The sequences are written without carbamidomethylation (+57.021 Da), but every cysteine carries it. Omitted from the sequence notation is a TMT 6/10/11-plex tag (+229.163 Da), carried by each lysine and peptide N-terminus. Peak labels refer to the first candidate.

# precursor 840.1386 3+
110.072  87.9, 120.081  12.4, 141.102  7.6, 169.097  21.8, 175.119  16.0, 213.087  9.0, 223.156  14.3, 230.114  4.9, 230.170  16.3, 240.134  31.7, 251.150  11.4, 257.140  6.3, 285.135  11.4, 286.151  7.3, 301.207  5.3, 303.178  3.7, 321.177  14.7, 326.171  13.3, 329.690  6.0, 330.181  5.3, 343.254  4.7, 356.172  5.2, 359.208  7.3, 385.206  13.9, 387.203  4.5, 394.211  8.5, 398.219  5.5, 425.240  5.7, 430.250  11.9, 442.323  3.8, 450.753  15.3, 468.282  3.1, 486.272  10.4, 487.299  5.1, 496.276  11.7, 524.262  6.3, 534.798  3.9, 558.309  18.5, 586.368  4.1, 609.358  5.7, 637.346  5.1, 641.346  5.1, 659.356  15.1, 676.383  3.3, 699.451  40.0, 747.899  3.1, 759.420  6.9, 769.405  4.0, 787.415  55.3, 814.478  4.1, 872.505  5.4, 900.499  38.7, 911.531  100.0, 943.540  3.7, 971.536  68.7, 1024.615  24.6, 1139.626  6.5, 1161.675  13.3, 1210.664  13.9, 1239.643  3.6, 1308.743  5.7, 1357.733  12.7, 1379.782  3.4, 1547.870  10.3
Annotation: imm. H 110.072 | imm. F 120.081 | internal AP-28 141.102 | internal AP 169.097 | y1 175.119 | internal PD 213.087 | internal HL-28 223.156 | internal QT 230.114 | intact tag 230.170 | internal APA 240.134 | internal HL 251.150 | internal FH-28 257.140 | internal FH 285.135 | y2-17 286.151 | b1 301.207 | y2 303.178 | internal LPD 326.171 | internal AFH 356.172 | internal PAAF 387.203 | internal FHL 398.219 | internal PDLV 425.240 | b2 430.250 | y4 487.299 | internal PDLVA 496.276 | internal PAAFH 524.262 | b3 558.309 | y5 586.368 | internal PDLVAI 609.358 | internal PAAFHL 637.346 | b4-18 641.346 | b4 659.356 | y6 699.451 | b12^2+ 747.899 | a5 759.420 | b5-18 769.405 | b5 787.415 | y7 814.478 | a6 872.505 | b6 900.499 | y8 911.531 | a7 943.540 | b7 971.536 | y9 1024.615 | b9 1139.626 | y10 1161.675 | b10 1210.664 | y11 1308.743 | b11 1357.733 | y12 1379.782 | y14 1547.870
Possible sequences:
1) AEQTQLAPAAFHLPDLVAIQR: 99%
Matched intensity: 89%; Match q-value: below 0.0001; Residues whose order the peaks leave open: P8-A9, A18-I19

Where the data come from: Source organism: Synechococcus elongatus PCC 7942 = FACHB-805. Conditions of this sample: strain: PCC 7942. Cleavage enzyme: trypsin. The spectra were recorded on Q Exactive HF.